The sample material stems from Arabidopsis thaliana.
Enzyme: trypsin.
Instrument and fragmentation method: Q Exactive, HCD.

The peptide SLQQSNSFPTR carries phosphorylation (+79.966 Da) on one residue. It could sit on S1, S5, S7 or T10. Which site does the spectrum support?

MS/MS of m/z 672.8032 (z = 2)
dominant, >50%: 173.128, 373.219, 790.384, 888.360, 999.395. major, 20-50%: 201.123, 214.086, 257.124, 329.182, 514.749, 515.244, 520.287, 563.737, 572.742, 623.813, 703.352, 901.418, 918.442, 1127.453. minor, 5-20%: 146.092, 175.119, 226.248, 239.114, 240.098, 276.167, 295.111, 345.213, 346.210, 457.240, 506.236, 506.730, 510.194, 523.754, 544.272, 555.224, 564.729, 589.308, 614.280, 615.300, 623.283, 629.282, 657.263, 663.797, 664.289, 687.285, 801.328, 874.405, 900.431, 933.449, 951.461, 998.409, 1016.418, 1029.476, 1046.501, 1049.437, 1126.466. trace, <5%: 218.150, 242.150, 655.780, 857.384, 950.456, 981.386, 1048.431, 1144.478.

SLQQSNS(+79.97)FPTR, modified at S7. Looking at b5 at 544.272, y5 at 687.285 and y6 at 801.328, the match is with S7, not with S5. Ion(s) y2 at 276.167, y3 at 373.219 and y4 at 520.287: match for S7, no match for T10. Ion(s) b2 at 201.123, y9++ at 572.742 and y7 at 888.360: match for S7, no match for S1.

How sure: 99%
Ions assigned: 173.13 = a2, 175.12 = y1, 201.12 = b2, 242.15 = int. LQ, 257.12 = int. QQ, 276.17 = y2, 329.18 = b3, 373.22 = y3, 457.24 = b4, 520.29 = y4, 523.75 = y9-H3PO4++, 544.27 = b5, 563.74 = y9-H2O++, 572.74 = y9++, 589.31 = y5-H3PO4, 623.81 = p-H3PO4++, 629.28 = y10++, 663.80 = p-H2O++, 664.29 = p-NH3++, 687.29 = y5, 703.35 = y6-H3PO4, 790.38 = y7-H3PO4, 801.33 = y6, 874.41 = b8-H3PO4, 888.36 = y7, 918.44 = y8-H3PO4, 998.41 = y8-H2O, 999.40 = y8-NH3, 1016.42 = y8, 1046.50 = y9-H3PO4, 1126.47 = y9-H2O, 1127.45 = y9-NH3, 1144.48 = y9